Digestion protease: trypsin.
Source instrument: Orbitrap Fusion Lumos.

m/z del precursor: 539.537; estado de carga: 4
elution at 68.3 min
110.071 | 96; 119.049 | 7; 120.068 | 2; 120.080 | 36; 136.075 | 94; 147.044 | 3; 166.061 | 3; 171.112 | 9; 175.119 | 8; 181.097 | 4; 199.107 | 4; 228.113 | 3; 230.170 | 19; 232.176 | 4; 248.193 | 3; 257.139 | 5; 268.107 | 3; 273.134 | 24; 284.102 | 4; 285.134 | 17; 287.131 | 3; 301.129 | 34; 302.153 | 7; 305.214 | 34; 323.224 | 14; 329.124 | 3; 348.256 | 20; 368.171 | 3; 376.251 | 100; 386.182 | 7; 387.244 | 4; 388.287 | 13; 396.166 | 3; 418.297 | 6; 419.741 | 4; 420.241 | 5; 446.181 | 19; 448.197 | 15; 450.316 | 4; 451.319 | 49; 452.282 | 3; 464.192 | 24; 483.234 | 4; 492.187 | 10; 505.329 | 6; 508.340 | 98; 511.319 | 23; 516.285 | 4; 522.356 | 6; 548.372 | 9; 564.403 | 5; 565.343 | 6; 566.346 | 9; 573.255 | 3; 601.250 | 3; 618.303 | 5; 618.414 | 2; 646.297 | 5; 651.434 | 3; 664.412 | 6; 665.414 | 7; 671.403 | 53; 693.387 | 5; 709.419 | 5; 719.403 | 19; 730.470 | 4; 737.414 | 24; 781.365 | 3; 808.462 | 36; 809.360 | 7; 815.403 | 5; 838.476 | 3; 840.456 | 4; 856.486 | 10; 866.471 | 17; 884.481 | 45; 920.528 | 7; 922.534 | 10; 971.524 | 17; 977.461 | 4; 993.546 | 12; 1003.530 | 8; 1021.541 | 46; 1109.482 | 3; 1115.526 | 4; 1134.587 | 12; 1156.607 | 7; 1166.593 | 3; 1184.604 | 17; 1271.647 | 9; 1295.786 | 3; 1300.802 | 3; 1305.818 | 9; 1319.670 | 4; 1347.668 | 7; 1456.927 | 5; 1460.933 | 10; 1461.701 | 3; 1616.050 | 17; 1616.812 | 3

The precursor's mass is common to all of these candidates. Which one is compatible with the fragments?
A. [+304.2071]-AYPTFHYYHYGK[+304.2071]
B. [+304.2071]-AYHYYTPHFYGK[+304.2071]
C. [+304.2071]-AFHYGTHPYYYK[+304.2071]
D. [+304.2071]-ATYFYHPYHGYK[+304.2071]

A

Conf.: near certain
Peak identities:
immonium H: 110.07
immonium F: 120.08
immonium Y: 136.08
internal-PT-CO: 171.11
internal-PT-H2O: 181.10
internal-PT: 199.11
internal-FH-CO: 257.14
internal-HY-CO: 273.13
internal-FH: 285.13
internal-HY: 301.13
whole tag: 305.21
a1: 348.26
internal-TFH-H2O: 368.17
b1: 376.25
internal-TFH: 386.18
internal-FHY: 448.20
y1: 451.32
internal-HYY: 464.19
internal-PTFH: 483.23
y2: 508.34
a2: 511.32
internal-HYYH: 601.25
internal-PTFHY: 646.30
y3: 671.40
a4: 709.42
b4-H2O: 719.40
b4: 737.41
y4: 808.46
internal-PTFHYY: 809.36
a5: 856.49
b5-H2O: 866.47
b5: 884.48
y5: 971.52
a6: 993.55
b6-H2O: 1003.53
b6: 1021.54
y6: 1134.59
a7: 1156.61
b7-H2O: 1166.59
b7: 1184.60
y7: 1271.65
a8: 1319.67
b8: 1347.67
y10: 1616.81